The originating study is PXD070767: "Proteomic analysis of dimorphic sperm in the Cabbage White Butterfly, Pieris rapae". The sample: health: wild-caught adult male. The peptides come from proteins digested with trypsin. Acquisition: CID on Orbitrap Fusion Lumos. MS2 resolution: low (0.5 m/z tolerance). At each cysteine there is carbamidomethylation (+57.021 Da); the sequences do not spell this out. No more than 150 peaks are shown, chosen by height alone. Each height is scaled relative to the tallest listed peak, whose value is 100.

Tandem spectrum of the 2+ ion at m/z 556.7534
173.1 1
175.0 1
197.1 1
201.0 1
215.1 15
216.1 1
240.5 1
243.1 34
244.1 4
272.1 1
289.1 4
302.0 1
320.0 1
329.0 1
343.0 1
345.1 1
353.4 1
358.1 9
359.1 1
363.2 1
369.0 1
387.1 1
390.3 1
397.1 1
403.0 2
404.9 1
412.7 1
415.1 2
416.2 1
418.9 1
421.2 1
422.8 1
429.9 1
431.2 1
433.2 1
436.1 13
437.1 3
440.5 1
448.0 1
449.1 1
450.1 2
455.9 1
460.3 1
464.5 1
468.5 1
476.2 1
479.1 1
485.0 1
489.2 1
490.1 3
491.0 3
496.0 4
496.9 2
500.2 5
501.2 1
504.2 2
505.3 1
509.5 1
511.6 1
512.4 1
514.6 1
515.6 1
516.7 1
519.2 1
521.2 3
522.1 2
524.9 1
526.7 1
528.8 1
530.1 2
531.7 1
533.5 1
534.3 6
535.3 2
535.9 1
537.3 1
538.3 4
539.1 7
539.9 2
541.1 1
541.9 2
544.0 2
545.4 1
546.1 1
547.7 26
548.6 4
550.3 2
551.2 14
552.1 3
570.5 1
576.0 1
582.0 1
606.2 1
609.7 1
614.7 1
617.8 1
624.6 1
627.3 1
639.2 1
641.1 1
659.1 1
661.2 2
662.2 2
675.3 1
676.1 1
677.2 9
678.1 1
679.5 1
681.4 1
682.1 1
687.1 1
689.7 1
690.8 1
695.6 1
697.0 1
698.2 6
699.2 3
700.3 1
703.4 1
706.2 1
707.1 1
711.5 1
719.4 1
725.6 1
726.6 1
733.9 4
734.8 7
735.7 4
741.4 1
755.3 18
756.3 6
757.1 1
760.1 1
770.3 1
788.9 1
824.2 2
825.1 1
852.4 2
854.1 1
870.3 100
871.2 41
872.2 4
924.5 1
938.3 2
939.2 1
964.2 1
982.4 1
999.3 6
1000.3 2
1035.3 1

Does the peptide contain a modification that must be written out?
Negative.

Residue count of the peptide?
9 residues long.

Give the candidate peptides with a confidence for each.
#1 IEDGFDFNR (confidence 0.99)

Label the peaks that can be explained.
215.1 is a2, 243.1 is b2, 289.1 is y2, 358.1 is b3, 359.1 is b3 iso1, 415.1 is b4, 416.2 is b4 iso1, 436.1 is y3, 437.1 is y3 iso1, 500.2 is y8++, 547.7 is precursor-H2O++, 551.2 is y4, 552.1 is y4 iso1, 677.2 is b6, 678.1 is b6 iso1, 698.2 is y5, 699.2 is y5 iso1, 755.3 is y6, 756.3 is y6 iso1, 852.4 is y7-H2O, 870.3 is y7, 871.2 is y7 iso1, 999.3 is y8, 1000.3 is y8 iso1

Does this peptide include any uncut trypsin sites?
It has none.

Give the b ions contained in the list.
b2, b3, b4 and b6.

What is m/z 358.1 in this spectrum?
Peak m/z 358.1 -> b3: the first 3 residues (IED), charge 1+.